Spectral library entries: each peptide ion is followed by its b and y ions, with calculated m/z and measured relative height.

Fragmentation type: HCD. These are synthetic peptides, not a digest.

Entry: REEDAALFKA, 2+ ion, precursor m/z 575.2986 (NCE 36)
218.15/39.0 <y2>
286.15/2.0 <b2>
365.22/8.0 <y3>
415.19/5.0 <b3>
530.22/37.0 <b4>
601.26/20.0 <b5>
672.29/84.0 <b6>
785.38/100.0 <b7>
932.45/51.0 <b8>

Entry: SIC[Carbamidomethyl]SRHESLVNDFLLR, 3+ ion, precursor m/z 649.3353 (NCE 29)
175.12/8.6 <y1>
201.12/12.9 <b2>
288.20/4.3 <y2>
361.15/2.9 <b3>
371.18/5.7 <b6(2+)>
401.29/4.3 <y3>
435.70/25.7 <b7(2+)>
479.21/57.1 <b8(2+)>
535.76/41.4 <b9(2+)>
548.36/22.9 <y4>
585.29/18.6 <b10(2+)>
604.29/4.3 <b5>
642.31/8.6 <b11(2+)>
663.38/15.7 <y5>
671.86/2.9 <y11(2+)>
699.83/12.9 <b12(2+)>
741.35/7.1 <b6>
749.91/2.9 <y12(2+)>
773.36/4.3 <b13(2+)>
777.43/57.1 <y6>
793.43/18.6 <y13(2+)>
829.90/1.4 <b14(2+)>
870.39/5.7 <b7>
873.44/100.0 <y14(2+)>
876.49/28.6 <y7>
957.42/4.3 <b8>
989.58/7.1 <y8>
1070.50/5.7 <b9>
1076.61/11.4 <y9>
1169.57/1.4 <b10>
1205.65/2.9 <y10>

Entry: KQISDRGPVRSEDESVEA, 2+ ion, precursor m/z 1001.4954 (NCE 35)
219.10/1.0 <y2>
257.16/2.0 <b2>
370.24/3.0 <b3>
569.33/7.0 <b10(2+)>
572.30/12.0 <b5>
677.37/15.0 <b12(2+)>
715.85/46.0 <y13(2+)>
728.40/8.0 <b6>
734.88/100.0 <b13(2+)>
773.36/2.0 <y14(2+)>
785.43/5.0 <b7>
799.40/18.0 <b14(2+)>
816.88/4.0 <y15(2+)>
842.92/4.0 <b15(2+)>
892.45/5.0 <b16(2+)>
937.45/3.0 <y17(2+)>
956.97/27.0 <b17(2+)>
981.55/2.0 <b9>
1021.44/1.0 <y9>
1217.56/2.0 <y11>
1274.59/5.0 <y12>
1430.69/2.0 <y13>

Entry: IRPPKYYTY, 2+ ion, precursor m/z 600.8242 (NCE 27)
182.08/30.8 <y1>
270.19/92.3 <b2>
283.13/100.0 <y2>
367.25/2.2 <b3>
378.23/12.1 <b6(2+)>
446.19/12.1 <y3>
459.76/45.0 <b7(2+)>
464.30/2.2 <b4>
466.23/5.5 <y7(2+)>
510.29/81.3 <b8(2+)>
544.28/7.7 <y8(2+)>
592.39/48.3 <b5>
609.26/3.3 <y4>
755.46/68.1 <b6>
834.40/2.2 <y6>
918.52/80.2 <b7>
931.46/89.0 <y7>
1019.57/6.6 <b8>
1087.56/2.2 <y8>